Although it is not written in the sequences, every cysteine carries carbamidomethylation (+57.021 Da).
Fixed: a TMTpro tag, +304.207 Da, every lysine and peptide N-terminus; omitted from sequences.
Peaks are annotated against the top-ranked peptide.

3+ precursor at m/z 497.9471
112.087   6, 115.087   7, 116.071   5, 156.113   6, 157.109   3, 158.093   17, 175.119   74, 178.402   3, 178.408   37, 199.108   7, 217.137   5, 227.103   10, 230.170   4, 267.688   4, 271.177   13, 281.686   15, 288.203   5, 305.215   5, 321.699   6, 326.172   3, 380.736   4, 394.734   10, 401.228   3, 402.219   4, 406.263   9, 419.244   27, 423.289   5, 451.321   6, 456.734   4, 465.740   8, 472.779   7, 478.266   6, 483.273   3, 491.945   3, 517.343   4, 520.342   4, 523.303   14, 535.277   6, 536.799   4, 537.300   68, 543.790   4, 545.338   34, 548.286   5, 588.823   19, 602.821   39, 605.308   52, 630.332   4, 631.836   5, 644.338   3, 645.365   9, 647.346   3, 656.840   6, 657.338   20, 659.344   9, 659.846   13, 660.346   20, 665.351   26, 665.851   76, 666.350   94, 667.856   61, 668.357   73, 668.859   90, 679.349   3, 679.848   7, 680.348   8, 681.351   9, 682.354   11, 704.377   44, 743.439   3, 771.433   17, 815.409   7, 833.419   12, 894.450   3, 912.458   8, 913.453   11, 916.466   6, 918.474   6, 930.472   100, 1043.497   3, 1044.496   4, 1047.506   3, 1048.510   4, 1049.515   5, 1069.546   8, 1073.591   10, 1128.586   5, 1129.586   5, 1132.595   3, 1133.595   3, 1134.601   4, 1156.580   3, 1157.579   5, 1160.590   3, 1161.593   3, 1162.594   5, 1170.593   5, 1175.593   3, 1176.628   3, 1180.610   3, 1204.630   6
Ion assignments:
y(1): 175.119
y(2): 288.203
y(3): 419.244
y(4): 548.286
y(5): 605.308
y(6): 704.377
y(7): 833.419
y(8): 930.472
y(8)++: 465.740
y(9)++: 543.790
b(1): 406.263
b(2)++: 281.686
b(4)++: 394.734
b(6)++: 472.779
b(7): 1073.591
b(7)++: 537.300
b(8): 1204.630
b(8)++: 602.821
y(1)-H2O: 157.109
y(1)-NH3: 158.093
y(2)-NH3: 271.177
y(3)-NH3: 402.219
y(7)-H2O: 815.409
y(8)-H2O: 912.458
y(8)-NH3: 913.453
y(8)-H2O++: 456.734
y(9)-NH3: 1069.546
y(9)-NH3++: 535.277
b(2)-NH3: 545.338
b(3)-NH3++: 321.699
b(4)-NH3: 771.433
precursor-H2O+++: 491.945
internal PE-CO: 199.108
internal PE: 227.103
internal PEV: 326.172
immonium R-NH3: 112.087
whole tag: 305.215
Top candidate: TRPEVGEMLR (confidence 99%)
Modified residues: only the fixed ones
Monoisotopic mass: 1490.8200 Da
Intensity explained: 46%
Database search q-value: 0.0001
Species: Homo sapiens

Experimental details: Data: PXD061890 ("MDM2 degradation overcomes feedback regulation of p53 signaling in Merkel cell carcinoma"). Sample: Homo sapiens. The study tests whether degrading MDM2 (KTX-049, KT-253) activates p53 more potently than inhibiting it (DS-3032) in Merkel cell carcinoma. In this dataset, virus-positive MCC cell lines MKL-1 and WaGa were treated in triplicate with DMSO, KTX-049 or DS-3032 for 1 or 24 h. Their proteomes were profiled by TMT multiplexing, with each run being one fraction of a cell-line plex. Protein cleavage by trypsin. For these measurements the instrument was Orbitrap Fusion Lumos and fragmentation was done by HCD.